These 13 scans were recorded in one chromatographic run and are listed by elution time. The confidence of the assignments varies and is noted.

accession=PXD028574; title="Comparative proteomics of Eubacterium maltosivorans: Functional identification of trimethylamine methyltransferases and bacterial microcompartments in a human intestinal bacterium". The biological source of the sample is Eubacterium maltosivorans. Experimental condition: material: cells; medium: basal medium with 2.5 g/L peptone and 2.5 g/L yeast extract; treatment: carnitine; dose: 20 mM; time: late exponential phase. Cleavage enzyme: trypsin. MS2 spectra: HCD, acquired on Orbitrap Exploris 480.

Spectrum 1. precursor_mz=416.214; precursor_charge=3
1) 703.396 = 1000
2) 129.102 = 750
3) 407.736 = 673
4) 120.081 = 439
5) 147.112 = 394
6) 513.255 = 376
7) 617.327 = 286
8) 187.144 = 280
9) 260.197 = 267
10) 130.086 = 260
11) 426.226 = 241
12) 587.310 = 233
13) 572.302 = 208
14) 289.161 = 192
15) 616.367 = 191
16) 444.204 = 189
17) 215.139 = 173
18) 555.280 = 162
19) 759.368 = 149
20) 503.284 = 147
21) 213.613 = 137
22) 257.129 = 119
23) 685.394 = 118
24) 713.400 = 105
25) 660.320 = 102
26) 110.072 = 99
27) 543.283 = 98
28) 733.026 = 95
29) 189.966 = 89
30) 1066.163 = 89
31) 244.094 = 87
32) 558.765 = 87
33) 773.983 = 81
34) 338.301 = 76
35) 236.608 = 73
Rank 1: IRDTTFSHNR [0.75]
Measured neutral mass: 1245.620 Da
Explained peaks: 289.16 is y2 | 426.23 is y3 | 213.61 is y3²⁺ | 513.26 is y4 | 257.13 is y4²⁺ | 660.32 is y5 | 587.31 is b5 | 558.77 is y9-NH3²⁺ | 110.07 is immonium H | 120.08 is immonium F

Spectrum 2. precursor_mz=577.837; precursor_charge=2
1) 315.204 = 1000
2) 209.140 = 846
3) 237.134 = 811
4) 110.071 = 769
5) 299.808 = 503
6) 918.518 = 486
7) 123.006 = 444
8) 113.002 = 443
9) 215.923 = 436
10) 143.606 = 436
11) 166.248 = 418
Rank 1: no peptide assigned
Measured neutral mass: 1153.659 Da

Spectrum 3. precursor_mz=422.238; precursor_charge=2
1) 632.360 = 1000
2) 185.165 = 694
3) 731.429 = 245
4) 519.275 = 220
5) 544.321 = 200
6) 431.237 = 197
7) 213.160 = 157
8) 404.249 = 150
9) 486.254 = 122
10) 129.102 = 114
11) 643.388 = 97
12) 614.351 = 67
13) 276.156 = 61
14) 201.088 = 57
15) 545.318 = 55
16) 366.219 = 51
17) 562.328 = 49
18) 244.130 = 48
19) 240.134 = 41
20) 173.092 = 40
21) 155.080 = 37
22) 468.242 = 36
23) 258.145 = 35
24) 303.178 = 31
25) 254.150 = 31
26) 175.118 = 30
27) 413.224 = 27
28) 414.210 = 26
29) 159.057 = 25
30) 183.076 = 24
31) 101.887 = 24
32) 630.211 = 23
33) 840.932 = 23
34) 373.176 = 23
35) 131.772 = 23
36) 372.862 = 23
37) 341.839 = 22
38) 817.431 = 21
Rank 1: EAVIQQR [0.90]
Modifications: none
Matched intensity: 18%
Bond coverage: 5 of 6
Species: Eubacterium maltosivorans
Measured neutral mass: 842.461 Da
Explained peaks: 175.12 is y1 | 303.18 is y2 | 431.24 is y3 | 544.32 is y4 | 643.39 is y5 | 201.09 is b2 | 413.22 is y3-H2O | 414.21 is y3-NH3 | 183.08 is b2-H2O | 173.09 is a2

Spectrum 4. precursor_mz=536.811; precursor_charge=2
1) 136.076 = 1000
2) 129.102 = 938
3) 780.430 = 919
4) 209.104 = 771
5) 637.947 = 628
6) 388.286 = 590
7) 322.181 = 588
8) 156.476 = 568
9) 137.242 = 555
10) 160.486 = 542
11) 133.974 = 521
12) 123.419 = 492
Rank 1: unidentified
Measured neutral mass: 1071.607 Da

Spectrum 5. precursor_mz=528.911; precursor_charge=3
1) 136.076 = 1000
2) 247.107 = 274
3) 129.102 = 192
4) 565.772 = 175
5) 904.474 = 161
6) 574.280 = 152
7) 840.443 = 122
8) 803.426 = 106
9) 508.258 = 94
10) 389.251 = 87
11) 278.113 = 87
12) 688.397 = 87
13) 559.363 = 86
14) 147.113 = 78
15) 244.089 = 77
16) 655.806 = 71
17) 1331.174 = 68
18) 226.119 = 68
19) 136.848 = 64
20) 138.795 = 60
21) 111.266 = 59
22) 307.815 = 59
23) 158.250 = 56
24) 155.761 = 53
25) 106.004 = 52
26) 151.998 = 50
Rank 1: no reliable match
Measured neutral mass: 1583.711 Da

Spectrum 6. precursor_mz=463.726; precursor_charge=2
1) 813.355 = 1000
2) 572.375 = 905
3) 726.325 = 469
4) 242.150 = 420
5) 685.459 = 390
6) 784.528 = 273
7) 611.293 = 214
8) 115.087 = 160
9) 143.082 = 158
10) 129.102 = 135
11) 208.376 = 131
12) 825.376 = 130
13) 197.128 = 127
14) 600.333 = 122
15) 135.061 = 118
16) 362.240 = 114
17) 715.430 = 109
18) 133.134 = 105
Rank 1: unidentified
Measured neutral mass: 925.437 Da

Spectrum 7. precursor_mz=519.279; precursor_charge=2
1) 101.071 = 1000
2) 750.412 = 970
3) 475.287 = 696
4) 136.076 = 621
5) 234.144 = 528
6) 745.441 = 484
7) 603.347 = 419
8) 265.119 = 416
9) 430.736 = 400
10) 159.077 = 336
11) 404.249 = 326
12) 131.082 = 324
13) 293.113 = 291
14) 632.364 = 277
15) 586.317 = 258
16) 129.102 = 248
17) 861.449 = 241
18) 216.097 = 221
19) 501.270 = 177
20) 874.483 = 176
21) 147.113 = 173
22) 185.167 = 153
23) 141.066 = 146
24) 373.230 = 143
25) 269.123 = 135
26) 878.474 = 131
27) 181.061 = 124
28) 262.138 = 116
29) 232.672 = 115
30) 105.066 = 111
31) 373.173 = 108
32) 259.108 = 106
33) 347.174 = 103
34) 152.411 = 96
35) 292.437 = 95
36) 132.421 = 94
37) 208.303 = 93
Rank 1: ASQFQAGISK isolated at M+1 [0.90]
Modifications: none
Matched intensity: 64%
Bond coverage: 7 of 9
Measured neutral mass: 1036.543 Da (M+1 peak)
Explained peaks: 147.11 is y1 | 234.14 is y2 | 404.25 is y4 | 475.29 is y5 | 603.35 is y6 | 750.41 is y7 | 878.47 is y8 | 159.08 is b2 | 129.10 is y1-H2O | 586.32 is y6-NH3 | 861.45 is y8-NH3 | 430.74 is y8-H2O²⁺ | 141.07 is b2-H2O | 269.12 is b3-H2O | 131.08 is a2 | 216.10 is int(SQ) | 347.17 is int(FQA) | 101.07 is immonium Q

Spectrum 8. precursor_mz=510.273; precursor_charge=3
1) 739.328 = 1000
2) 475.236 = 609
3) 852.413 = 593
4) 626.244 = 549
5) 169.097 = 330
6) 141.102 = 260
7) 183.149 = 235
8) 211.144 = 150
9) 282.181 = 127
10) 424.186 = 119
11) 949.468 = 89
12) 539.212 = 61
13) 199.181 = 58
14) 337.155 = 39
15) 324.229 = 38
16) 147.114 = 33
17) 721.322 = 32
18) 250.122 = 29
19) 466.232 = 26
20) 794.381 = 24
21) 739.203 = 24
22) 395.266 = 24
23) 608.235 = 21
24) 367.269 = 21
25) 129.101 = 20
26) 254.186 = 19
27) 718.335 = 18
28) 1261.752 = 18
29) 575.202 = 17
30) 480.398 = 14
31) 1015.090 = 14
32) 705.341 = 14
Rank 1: no reliable match
Measured neutral mass: 1527.797 Da
A peptide near this m/z would explain some peaks: APILSDSSCK (2+, m/z 510.75): 147.11 is y1 | 169.10 is b2 | 250.12 is y2 | 282.18 is b3 | 337.16 is y3 | 395.27 is b4 | 424.19 is y4 | 539.21 is y5 | 626.24 is y6 | 739.33 is y7 | 852.41 is y8 | 949.47 is y9

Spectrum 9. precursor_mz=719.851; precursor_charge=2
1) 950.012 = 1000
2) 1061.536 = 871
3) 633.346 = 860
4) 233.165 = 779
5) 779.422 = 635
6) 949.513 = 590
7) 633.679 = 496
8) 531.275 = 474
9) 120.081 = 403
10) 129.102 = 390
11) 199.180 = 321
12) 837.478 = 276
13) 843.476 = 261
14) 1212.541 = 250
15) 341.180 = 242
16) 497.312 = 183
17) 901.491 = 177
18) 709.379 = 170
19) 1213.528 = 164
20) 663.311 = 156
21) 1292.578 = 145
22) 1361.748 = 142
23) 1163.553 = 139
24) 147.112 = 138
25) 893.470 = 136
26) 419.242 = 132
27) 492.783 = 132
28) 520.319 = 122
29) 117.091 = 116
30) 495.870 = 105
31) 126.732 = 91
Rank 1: no peptide assigned
Measured neutral mass: 1437.687 Da

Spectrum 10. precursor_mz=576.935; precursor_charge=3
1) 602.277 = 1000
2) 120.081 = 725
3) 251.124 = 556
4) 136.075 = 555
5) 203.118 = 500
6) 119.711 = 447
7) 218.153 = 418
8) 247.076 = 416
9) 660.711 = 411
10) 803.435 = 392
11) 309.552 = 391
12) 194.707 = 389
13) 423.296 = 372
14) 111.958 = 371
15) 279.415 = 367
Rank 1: FMVKNETYNPDDGAK [0.25]
Measured neutral mass: 1727.783 Da
Explained peaks: 218.15 is y2 | 602.28 is y6 | 251.12 is a2 | 120.08 is immonium F | 136.08 is immonium Y

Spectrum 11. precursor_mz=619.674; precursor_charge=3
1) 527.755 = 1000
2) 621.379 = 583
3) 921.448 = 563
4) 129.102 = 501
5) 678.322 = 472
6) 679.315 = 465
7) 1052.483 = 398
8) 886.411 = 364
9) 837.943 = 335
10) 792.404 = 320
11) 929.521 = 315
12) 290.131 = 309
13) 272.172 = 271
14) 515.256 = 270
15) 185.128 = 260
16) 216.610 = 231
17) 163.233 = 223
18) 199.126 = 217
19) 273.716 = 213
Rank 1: none found
Measured neutral mass: 1856.000 Da

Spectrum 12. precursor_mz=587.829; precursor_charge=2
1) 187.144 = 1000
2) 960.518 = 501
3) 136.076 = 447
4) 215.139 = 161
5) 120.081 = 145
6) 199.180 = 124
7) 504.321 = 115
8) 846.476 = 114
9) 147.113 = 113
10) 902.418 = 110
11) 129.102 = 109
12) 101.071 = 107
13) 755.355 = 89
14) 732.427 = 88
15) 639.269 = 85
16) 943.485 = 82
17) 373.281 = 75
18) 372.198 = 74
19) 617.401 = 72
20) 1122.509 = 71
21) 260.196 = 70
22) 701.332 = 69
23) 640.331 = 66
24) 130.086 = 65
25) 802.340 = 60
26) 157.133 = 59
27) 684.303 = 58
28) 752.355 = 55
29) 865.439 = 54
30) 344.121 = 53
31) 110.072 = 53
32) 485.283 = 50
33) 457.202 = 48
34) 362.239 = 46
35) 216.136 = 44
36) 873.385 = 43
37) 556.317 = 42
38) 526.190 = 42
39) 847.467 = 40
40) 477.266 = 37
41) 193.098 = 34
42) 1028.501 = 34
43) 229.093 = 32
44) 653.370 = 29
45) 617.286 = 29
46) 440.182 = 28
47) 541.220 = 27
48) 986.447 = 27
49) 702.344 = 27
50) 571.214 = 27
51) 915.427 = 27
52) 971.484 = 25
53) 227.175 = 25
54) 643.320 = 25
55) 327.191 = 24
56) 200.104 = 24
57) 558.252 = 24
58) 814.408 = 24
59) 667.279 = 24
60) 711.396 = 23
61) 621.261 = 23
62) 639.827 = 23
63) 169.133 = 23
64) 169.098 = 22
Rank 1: no peptide assigned
Measured neutral mass: 1173.643 Da
A peptide near this m/z would explain some peaks: IIGDHTDLYAQGYFDYDSKK (4+, m/z 588.03): 147.11 is y1 | 227.18 is b2 | 362.24 is y3 | 477.27 is y4 | 640.33 is y5 | 752.36 is b7 | 755.36 is y6 | 865.44 is b8 | 1028.50 is b9 | 1122.51 is y9

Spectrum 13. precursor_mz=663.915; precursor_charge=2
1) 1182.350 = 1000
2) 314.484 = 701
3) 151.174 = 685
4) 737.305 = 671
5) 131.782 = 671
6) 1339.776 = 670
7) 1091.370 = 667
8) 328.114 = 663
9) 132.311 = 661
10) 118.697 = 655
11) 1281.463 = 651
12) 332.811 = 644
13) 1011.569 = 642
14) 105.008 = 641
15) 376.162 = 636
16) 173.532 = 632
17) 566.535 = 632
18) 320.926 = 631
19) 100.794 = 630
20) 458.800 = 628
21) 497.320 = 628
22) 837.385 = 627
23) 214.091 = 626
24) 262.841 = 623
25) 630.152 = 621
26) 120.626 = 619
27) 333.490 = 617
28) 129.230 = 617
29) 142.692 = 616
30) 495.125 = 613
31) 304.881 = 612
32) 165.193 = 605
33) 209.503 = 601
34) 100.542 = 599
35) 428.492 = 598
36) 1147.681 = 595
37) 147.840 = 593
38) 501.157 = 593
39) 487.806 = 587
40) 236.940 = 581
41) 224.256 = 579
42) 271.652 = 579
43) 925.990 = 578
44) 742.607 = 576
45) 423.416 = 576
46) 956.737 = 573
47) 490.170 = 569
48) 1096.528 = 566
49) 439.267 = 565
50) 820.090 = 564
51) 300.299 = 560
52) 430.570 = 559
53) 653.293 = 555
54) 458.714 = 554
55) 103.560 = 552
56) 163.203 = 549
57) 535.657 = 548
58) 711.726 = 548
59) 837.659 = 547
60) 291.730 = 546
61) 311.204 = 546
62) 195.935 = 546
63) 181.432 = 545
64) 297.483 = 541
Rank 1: no peptide assigned
Measured neutral mass: 1325.815 Da